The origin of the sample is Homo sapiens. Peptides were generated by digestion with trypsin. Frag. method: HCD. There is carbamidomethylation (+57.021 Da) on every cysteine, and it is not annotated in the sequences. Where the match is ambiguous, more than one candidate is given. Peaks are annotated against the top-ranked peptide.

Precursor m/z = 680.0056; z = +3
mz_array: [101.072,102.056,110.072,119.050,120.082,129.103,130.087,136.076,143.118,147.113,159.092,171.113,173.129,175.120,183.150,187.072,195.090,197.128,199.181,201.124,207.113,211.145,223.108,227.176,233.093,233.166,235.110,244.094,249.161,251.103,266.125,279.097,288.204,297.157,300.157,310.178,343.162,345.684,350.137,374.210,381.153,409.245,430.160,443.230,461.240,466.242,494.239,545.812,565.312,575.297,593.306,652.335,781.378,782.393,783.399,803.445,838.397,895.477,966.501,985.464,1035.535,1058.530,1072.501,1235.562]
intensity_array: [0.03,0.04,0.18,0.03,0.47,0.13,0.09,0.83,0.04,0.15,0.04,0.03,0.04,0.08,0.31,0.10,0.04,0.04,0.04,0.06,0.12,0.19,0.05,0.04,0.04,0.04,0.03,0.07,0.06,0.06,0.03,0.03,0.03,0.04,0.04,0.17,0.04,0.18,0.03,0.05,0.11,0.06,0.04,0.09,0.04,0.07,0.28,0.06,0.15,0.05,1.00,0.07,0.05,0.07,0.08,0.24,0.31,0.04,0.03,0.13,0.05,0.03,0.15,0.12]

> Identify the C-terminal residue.
Lysine, K.

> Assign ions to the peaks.
E immonium 102.056 | H immonium 110.072 | F immonium 120.082 | y1-H2O 129.103 | y1-NH3 130.087 | Y immonium 136.076 | y1 147.113 | int(PI-CO) 183.150 | int(AD) 187.072 | b2 195.090 | int(VP) 197.128 | int(SF-CO) 207.113 | int(PI) 211.145 | int(YS-CO) 223.108 | int(YS-H2O) 233.093 | int(SF) 235.110 | int(EN) 244.094 | int(YS) 251.103 | b3 266.125 | b6²⁺ 297.157 | int(ADL) 300.157 | y2 310.178 | int(NEV) 343.162 | b7²⁺ 345.684 | int(PIY) 374.210 | b4 381.153 | y3 409.245 | int(GENE) 430.160 | int(PIYS) 461.240 | a5 466.242 | b5 494.239 | a6 565.312 | b6-H2O 575.297 | b6 593.306 | y5 652.335 | y6 781.378 | b8 803.445 | y7 838.397 | b9 966.501 | y8 985.464 | b10-H2O 1035.535 | y9 1072.501 | y10 1235.562

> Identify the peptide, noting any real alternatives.
- HGADLVPIYSFGENEVYK - 0.99